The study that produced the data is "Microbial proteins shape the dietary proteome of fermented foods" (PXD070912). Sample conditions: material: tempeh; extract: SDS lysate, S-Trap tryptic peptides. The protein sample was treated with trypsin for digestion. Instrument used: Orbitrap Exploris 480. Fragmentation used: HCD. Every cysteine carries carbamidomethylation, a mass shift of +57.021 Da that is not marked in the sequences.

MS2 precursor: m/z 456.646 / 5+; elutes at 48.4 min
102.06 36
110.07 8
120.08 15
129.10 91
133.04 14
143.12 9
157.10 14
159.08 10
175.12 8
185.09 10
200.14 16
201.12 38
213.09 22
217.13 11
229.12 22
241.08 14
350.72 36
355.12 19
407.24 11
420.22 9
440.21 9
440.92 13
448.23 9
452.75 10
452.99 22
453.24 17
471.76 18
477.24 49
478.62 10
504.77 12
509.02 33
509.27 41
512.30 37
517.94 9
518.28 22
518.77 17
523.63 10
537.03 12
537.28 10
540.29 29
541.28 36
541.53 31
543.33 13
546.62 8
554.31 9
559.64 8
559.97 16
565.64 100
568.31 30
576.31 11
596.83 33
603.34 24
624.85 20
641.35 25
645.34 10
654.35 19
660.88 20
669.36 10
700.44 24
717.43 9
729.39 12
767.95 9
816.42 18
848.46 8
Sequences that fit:
1. VEENICTLKLHENIARPSR 99%
Mods: only the fixed ones
Molecular formula: C96H163N31O31S
Intensity explained: 37%
Precursor neutral mass: 2278.194 Da
Termini: one end was not made by the enzyme
Interpreted peaks:
175.12 → y1
407.24 → y7++
471.76 → y8++
540.29 → y9++
596.83 → y10++
660.88 → y11++
440.92 → y11+++
717.43 → y12++
478.62 → y12+++
767.95 → y13++
512.30 → y13+++
565.64 → y14+++
603.34 → y15+++
641.35 → y16+++
229.12 → b2
201.12 → a2
453.24 → precursor-NH3^5
102.06 → immonium E
110.07 → immonium H
133.04 → immonium C(cam)